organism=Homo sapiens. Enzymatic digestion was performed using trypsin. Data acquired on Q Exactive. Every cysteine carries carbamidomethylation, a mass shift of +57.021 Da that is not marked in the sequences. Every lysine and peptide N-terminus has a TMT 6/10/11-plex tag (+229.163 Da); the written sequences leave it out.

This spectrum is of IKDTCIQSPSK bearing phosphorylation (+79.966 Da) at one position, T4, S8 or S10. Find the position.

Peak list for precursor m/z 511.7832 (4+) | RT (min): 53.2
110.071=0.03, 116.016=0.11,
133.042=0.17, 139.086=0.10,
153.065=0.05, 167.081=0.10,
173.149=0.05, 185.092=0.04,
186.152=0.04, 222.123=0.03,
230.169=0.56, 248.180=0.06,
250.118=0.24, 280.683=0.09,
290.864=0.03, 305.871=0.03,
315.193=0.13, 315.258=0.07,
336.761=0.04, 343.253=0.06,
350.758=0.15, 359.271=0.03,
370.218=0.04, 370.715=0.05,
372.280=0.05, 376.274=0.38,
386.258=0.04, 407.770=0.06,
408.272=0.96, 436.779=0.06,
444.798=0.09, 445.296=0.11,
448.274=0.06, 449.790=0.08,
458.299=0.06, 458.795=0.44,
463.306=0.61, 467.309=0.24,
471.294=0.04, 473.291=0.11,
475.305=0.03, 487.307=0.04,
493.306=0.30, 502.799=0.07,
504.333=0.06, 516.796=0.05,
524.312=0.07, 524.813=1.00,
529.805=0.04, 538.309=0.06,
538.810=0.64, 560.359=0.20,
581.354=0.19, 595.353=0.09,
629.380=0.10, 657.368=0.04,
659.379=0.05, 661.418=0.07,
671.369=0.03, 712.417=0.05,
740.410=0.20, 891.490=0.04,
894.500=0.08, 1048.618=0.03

y3++ at 280.683, y2 at 463.306 and y3 at 560.359 can be explained by S8 but not by S10. With the modification on S8 there is a fit to b4++ at 458.795, b5++ at 538.810 and b6++ at 595.353; with it on T4 there is not. The location is S8: IKDTCIQS[+79.9663]PSK.

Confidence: near certain
Identified fragments:
* 376.274 = y1 +K
* 463.306 = y2 +S
* 560.359 = y3 +P
* 280.683 = y3++
* 343.253 = b1 +I
* 350.758 = b2++ +K
* 408.272 = b3++ +D
* 458.795 = b4++ +T
* 538.810 = b5++ +C
* 595.353 = b6++ +I
* 659.379 = b7++ +Q
* 445.296 = y2-H2O
* 629.380 = y4-H3PO4
* 315.193 = y4-H3PO4++
* 449.790 = b4-H2O++
* 529.805 = b5-H2O++
* 315.258 = a1
* 167.081 = internal PS-H2O
* 185.092 = internal PS
* 473.291 = internal KD
* 133.042 = imm(C(cam))
* 230.169 = intact tag